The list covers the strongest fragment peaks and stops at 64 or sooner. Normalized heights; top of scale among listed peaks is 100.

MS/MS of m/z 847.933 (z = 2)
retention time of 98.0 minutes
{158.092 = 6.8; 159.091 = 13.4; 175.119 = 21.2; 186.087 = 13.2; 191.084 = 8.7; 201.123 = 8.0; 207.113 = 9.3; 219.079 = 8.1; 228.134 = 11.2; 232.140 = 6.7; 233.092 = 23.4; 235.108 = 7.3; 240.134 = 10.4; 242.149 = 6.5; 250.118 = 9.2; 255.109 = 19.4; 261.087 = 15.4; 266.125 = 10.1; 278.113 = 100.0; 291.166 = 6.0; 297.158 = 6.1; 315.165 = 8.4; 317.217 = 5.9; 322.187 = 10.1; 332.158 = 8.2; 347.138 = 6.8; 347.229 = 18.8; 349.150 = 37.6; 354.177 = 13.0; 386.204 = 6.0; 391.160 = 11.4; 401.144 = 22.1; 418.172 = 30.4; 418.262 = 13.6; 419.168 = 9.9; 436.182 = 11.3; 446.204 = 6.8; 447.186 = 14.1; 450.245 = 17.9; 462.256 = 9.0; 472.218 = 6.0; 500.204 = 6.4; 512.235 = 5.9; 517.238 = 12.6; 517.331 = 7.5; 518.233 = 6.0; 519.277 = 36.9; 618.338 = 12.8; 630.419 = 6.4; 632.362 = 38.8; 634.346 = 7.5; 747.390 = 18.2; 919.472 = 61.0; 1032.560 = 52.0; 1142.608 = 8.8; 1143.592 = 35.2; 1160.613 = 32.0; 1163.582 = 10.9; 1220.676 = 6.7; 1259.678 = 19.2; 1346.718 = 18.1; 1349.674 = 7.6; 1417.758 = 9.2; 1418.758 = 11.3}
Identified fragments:
y(3)+ 347.229
y(4)+ 462.256
y(5)+ 519.277
y(6)+ 632.362
y(7)+ 747.390
y(9)+ 919.472
y(10)+ 1032.560
y(11)+ 1160.613
y(12)+ 1259.678
y(13)+ 1346.718
y(14)+ 1417.758
b(2)+ 278.113
b(3)+ 349.150
b(4)+ 436.182
y(11)-H2O+ 1142.608
y(11)-NH3+ 1143.592
b(2)-NH3+ 261.087
b(4)-H2O+ 418.172
b(5)-H2O+ 517.238
a(2)+ 250.118
NA-CO internal 158.092
NA internal 186.087
TV internal 201.123
VQ internal 228.134
QL internal 242.149
SVQ-H2O internal 297.158
SVQ internal 315.165
ASVQ internal 386.204
y(14)+ isotope 1418.758
Ranking: {"YNASVQLATDIGDTVK": "high, 99%"}
Mods: none; Chemical formula: C73H119N19O27; Residues the ladder does not order: Y1-N2, A8-T9, T14-K16

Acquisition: Species in the dataset: Alteromonas macleodii and Ruegeria pomeroyi DSS-3. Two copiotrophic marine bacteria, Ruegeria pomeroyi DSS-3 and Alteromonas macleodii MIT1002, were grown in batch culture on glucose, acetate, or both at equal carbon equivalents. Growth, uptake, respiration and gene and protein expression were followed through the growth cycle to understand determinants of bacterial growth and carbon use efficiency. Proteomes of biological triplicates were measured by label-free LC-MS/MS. Sample conditions: strain: DSS-3; material: cells; medium: glucose + acetate. The digest was prepared with trypsin. Run on Orbitrap Fusion.